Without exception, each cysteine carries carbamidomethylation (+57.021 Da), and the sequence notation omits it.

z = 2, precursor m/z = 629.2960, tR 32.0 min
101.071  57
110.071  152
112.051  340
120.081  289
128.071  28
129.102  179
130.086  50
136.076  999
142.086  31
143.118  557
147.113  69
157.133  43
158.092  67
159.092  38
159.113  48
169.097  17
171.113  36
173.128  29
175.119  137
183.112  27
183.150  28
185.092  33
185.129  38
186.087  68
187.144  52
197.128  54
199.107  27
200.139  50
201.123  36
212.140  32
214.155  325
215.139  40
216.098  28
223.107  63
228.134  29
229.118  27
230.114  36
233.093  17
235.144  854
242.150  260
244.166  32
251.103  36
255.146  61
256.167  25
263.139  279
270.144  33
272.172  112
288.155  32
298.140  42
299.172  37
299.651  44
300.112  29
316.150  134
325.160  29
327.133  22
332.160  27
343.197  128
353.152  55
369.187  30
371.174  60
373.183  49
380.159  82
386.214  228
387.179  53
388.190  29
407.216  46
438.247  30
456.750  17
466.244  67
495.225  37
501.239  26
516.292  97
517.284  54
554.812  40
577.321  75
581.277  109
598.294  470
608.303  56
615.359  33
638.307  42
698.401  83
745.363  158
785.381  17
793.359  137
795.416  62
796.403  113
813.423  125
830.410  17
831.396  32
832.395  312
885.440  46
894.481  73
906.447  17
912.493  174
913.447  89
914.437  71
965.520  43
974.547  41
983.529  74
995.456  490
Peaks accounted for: imm. F (120.081), imm. Y (136.076), y1-NH3 (158.092), y1 (175.119), internal YS-CO (223.107), internal YS-H2O (233.093), a2 (235.144), internal YS (251.103), y2-NH3 (255.146), b2 (263.139), y2 (272.172), y5 2+ (299.651), internal PDN (327.133), internal SFP (332.160), y3-NH3 (369.187), y6 2+ (373.183), y3 (386.214), b4-H2O (495.225), y4 (501.239), y5 (598.294), y6 (745.363), y7 (832.395), y8 (995.456)
Ranked matches: {"YVYSFPDNPR": "99%"}
Monoisotopic mass: 1256.5826 Da | Mass error: -4.1 ppm | Bonds covered: 8 of 9 | Source protein: WD repeat domain phosphoinositide-interacting protein 4 (WDR45, Q9Y484) | Position in protein: 124-133 | Organism: Homo sapiens | Measured neutral mass: 1256.577 Da | Order not fixed by the main ion series: Y1-V2

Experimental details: The sample analysed here came from Homo sapiens. Sample conditions: run type: fraction series; strain: MHCC97H; material: cells; health: hepatocellular carcinoma; method: Q Exactive, data-dependent LC-MS/MS. Fragmentation = HCD.